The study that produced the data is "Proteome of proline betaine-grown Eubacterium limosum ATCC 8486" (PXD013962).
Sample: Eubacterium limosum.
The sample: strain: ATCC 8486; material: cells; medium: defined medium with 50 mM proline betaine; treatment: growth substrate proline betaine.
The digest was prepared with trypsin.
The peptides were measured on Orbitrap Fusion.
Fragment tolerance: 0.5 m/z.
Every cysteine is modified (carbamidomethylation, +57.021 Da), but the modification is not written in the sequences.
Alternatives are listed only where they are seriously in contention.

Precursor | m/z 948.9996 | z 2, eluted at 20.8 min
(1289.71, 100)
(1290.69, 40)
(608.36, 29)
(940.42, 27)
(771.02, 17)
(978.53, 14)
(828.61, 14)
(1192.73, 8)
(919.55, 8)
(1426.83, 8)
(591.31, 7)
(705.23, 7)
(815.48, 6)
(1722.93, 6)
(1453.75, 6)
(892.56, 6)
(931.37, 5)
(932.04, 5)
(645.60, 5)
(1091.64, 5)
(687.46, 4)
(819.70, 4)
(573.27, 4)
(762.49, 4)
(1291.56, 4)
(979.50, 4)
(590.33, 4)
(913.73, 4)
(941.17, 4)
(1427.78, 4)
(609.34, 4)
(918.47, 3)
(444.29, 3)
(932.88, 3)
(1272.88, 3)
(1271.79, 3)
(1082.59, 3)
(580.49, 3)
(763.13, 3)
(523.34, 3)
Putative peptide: IKDNHPTLYQNEAVVR
Assignment confidence: 99%
Molecular formula: C83H133N25O26
Mass error: -0.4 ppm
Matched intensity: 79%
Backbone bonds with an ion: 12 of 15
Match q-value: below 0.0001
Protein: Glucose-1-phosphate adenylyltransferase subunit GlgD (glgD, A0AAC9QTD6)
Location: 274-289
Taxon: Eubacterium limosum
Measured neutral mass: 1895.985 Da
Order not shown by the fragments: Q10-N11, A13-V15
What each peak is:
444.29 y4
573.27 y5
580.49 a5
590.33 b5-H2O
591.31 b5-NH3
608.36 b5
609.34 b5 M+1
645.60 y11²⁺
771.02 y13²⁺
815.48 y7
828.61 y14²⁺
892.56 y15²⁺
919.55 b8
978.53 y8
979.50 y8 M+1
1082.59 b9
1091.64 y9
1192.73 y10
1271.79 y11-H2O
1289.71 y11
1290.69 y11 M+1
1426.83 y12
1427.78 y12 M+1
1453.75 b12
1722.93 b15